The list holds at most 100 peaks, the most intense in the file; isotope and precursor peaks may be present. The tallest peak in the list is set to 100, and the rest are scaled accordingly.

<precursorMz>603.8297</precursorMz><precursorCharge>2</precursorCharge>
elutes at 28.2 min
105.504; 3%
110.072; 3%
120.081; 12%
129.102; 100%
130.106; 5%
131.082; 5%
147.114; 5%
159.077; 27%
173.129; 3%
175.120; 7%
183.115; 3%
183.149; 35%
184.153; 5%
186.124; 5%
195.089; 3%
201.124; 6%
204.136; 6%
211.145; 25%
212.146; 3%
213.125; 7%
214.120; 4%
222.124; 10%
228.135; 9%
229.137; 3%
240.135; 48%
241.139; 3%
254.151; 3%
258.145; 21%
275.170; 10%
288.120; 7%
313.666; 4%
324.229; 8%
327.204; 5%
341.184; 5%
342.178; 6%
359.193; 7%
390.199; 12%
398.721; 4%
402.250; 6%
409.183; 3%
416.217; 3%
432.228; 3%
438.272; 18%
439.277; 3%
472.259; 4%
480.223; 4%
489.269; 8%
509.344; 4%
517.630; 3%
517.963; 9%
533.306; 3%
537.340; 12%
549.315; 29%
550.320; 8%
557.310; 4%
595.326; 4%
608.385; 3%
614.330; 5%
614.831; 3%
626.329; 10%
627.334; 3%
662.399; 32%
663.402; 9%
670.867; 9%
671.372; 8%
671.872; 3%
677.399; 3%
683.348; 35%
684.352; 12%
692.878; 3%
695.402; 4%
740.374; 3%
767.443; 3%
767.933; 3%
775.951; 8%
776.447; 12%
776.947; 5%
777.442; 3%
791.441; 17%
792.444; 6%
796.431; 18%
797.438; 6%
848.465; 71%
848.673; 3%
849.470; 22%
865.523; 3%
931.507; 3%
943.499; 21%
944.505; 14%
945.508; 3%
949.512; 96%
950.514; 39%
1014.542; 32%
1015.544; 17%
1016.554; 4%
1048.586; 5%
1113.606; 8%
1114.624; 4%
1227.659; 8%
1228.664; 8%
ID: TGVTGEIFQVR (very high, 99%)
Modifications: none
Calculated monoisotopic mass: 1205.6404 Da
Intensity explained: 44%
Backbone bonds with an ion: 8 of 10
From protein: Small ribosomal subunit protein eS28 (rps28e, Q6LZI8)
Location: 22-32
Organism: Methanococcus maripaludis
Order not fixed by the main ion series: T1-G2, Q9-V10
Fragment matches:
mz,ion
120.08,immonium F
131.08,a2
159.08,b2
173.13,internal VT-CO
175.12,y1
201.12,internal VT
228.14,internal QV
229.14,internal QV isotope
240.14,b3-H2O
241.14,b3-H2O isotope
258.15,b3
288.12,internal TGE
341.18,b4-H2O
359.19,b4
402.25,y3
416.22,b5
549.32,y4
550.32,y4 isotope
662.40,y5
663.40,y5 isotope
791.44,y6
792.44,y6 isotope
848.47,y7
849.47,y7 isotope
931.51,y8-H2O
949.51,y8
950.51,y8 isotope
1048.59,y9

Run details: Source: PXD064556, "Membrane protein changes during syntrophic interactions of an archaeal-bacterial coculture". Species listed for the study: Nitratidesulfovibrio vulgaris str. Hildenborough and Methanococcus maripaludis S2. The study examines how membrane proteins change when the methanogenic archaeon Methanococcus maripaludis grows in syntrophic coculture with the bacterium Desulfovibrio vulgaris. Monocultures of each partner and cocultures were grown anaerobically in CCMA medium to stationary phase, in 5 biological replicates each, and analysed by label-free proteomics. Recorded for this sample: treatment: monoculture; material: whole cells; medium: CCMA medium, anaerobic, 37 °C; time: stationary phase. Peptides were produced with trypsin as the protease. Spectra were acquired by HCD fragmentation; the instrument was Orbitrap Exploris 480.